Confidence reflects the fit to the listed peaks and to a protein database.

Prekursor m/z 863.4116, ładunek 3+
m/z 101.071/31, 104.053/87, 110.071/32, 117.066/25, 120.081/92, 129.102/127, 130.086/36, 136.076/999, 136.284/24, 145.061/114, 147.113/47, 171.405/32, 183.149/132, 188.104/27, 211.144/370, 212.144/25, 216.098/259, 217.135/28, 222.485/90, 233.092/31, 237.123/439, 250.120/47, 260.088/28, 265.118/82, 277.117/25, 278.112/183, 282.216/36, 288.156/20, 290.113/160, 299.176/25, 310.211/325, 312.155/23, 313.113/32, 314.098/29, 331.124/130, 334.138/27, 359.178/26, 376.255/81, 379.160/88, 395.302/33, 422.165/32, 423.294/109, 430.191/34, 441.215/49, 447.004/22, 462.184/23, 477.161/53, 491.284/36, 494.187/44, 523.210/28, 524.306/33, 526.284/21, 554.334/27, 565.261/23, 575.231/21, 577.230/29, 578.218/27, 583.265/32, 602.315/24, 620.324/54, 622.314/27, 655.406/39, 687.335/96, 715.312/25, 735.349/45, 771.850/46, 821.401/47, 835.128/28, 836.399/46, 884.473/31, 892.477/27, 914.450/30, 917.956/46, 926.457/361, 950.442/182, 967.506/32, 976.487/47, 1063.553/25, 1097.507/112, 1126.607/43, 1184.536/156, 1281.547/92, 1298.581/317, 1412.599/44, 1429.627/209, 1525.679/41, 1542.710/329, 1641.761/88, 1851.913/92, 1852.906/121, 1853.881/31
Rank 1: (+43.01)-TYNTDVPLVLMNSFNTDEDTKK - 99%
Theoretical neutral mass: 2587.2112 Da; Explained intensity: 78%; From protein: UTP--glucose-1-phosphate uridylyltransferase (UGP2, Q16851); Location: 152-173; Protein's organism: Homo sapiens; Residues whose order the peaks leave open: Y2-N3, D5-V6, P7-L8, T20-K21
Fragment ions: 147.113 (y1); 376.255 (y3); 491.284 (y4); 620.324 (y5); 735.349 (y6); 836.399 (y7); 950.442 (y8); 1097.507 (y9); 1184.536 (y10); 1298.581 (y11); 1429.627 (y12); 715.312 (y12++); 1542.710 (y13); 771.850 (y13++); 1641.761 (y14); 821.401 (y14++); 1851.913 (y16); 926.457 (y16++); 145.061 (b1); 422.165 (b3); 523.210 (b4); 1853.881 (b16); 129.102 (y1-H2O); 130.086 (y1-NH3); 602.315 (y5-H2O); 359.178 (y6-H2O++); 1281.547 (y11-NH3); 1412.599 (y12-NH3); 1525.679 (y13-NH3); 917.956 (y16-NH3++); 290.113 (b2-H2O); 117.066 (a1); 183.149 (int PL-CO); 188.104 (int NT-CO); 211.144 (int PL); 216.098 (int NT); 250.120 (int YN-CO); 278.112 (int YN); 310.211 (int VPL); 312.155 (int DVP); 313.113 (int NTD-H2O); 331.124 (int NTD); 379.160 (int YNT); 423.294 (int PLVL); 430.191 (int NTDV); 494.187 (int YNTD); 554.334 (int PLVLM); 104.053 (imm(M)); 120.081 (imm(F)); 136.076 (imm(Y)); 1852.906 (y16 isotope)

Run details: Sample from Homo sapiens. Sample conditions: material: liver tissue; method: LC-MS/MS, Q Exactive HF. Peptides were produced with trypsin as the protease. Tandem mass spectra were obtained by HCD.